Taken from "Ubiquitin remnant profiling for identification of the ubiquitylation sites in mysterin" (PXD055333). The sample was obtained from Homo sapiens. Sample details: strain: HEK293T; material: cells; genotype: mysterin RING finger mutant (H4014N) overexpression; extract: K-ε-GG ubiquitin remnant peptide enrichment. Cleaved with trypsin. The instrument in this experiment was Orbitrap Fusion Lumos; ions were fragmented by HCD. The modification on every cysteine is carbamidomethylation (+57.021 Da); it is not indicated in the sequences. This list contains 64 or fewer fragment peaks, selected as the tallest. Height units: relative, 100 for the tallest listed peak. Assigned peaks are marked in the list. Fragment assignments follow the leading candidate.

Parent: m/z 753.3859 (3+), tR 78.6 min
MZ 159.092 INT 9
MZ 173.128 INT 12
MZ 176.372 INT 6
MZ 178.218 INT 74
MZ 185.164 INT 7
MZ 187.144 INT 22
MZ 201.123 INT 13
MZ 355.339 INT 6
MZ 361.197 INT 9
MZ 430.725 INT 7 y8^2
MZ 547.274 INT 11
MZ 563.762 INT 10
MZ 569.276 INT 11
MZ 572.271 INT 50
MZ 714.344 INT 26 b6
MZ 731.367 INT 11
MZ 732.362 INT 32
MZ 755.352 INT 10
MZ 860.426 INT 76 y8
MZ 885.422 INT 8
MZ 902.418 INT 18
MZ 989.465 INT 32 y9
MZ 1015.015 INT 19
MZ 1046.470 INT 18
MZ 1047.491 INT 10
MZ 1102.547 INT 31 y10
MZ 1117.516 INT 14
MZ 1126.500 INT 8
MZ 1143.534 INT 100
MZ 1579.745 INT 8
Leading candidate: DRDDIVK[+114.0429]TVIEPMASEGLR (low, 60%)